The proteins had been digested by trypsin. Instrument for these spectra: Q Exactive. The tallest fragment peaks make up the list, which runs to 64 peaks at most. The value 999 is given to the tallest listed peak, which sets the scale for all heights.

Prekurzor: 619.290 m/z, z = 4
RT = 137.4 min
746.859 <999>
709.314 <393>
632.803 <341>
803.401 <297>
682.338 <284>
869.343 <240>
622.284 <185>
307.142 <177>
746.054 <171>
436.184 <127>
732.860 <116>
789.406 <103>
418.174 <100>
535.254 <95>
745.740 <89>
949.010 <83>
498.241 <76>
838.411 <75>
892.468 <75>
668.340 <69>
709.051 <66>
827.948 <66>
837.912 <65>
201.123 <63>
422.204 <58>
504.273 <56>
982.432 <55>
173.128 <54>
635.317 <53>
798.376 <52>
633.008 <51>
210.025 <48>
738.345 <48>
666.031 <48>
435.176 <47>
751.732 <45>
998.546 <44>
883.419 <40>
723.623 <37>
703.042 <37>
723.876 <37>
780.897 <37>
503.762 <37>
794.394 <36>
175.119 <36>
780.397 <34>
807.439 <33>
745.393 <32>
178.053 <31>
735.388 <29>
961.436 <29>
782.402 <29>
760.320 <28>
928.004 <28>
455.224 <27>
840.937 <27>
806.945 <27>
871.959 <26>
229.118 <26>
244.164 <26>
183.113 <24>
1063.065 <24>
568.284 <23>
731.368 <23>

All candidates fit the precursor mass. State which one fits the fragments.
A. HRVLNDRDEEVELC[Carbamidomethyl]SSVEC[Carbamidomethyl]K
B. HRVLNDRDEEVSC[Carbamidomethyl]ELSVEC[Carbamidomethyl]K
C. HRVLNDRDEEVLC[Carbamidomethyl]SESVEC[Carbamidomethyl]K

A. b and y ions matched: 19 for A, 11 for B and 11 for C.

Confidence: 99%
Fragment matches: 201.123: int. EV-CO, 229.118: int. EV, 307.142: y2, 418.174: y3-H2O, 422.204: b10+++, 435.176: y7++, 436.184: y3, 455.224: b11+++, 498.241: b12+++, 503.762: b8++, 535.254: y4, 568.284: b9++, 622.284: y5, 632.803: b10++, 682.338: b11++, 709.314: y6, 735.388: b6, 738.345: b12-NH3++, 746.859: b12++, 794.394: b13-H2O++, 803.401: b13++, 869.343: y7, 883.419: b14++, 961.436: b16-H2O++, 982.432: y8